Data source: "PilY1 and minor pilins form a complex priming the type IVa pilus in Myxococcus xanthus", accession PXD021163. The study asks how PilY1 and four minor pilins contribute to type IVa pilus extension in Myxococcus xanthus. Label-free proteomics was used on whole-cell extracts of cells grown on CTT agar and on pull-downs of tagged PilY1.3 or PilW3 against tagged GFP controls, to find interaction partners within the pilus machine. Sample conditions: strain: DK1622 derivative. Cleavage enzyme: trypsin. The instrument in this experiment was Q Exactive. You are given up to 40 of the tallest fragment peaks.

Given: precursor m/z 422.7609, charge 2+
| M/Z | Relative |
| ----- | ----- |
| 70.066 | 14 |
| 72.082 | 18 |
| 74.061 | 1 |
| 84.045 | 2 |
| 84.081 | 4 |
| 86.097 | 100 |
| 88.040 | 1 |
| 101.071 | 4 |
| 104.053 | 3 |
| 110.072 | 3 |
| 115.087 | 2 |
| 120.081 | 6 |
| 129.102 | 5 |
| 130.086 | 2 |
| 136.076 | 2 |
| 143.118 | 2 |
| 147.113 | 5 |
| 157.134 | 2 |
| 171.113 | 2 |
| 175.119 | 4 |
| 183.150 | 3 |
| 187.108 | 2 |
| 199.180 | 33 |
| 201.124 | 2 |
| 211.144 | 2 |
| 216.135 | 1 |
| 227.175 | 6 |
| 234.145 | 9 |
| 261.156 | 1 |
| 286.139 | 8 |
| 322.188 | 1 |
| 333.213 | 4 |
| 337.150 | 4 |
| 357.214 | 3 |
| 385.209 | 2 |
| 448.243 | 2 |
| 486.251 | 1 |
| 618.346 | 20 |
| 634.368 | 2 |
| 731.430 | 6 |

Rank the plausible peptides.
LLGLDVSK, probability 0.99

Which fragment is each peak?
immonium V at 72.08 | immonium K-NH3 at 84.08 | immonium L/I at 86.10 | immonium D at 88.04 | y1-H2O+ at 129.10 | y1-NH3+ at 130.09 | internal-LG-CO at 143.12 | y1+ at 147.11 | internal-LG at 171.11 | internal-VS at 187.11 | a2+ at 199.18 | y2-H2O+ at 216.14 | b2+ at 227.18 | y2+ at 234.15 | internal-GLD at 286.14 | y3+ at 333.21 | y7-H2O++ at 357.21 | internal-GLDV at 385.21 | y4+ at 448.24 | y6+ at 618.35 | y7+ at 731.43

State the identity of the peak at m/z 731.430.
Ion: y7+. m/z: 731.430. Corresponds to the last 7 residues (LGLDVSK), charge 1+.

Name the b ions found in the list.
b2.

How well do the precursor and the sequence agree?
The calculated m/z is 422.7606, so the error is +0.8 ppm.

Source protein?
acetyl-CoA C-acetyltransferase (MXAN_3791, Q1D5V0), residues 331 to 338.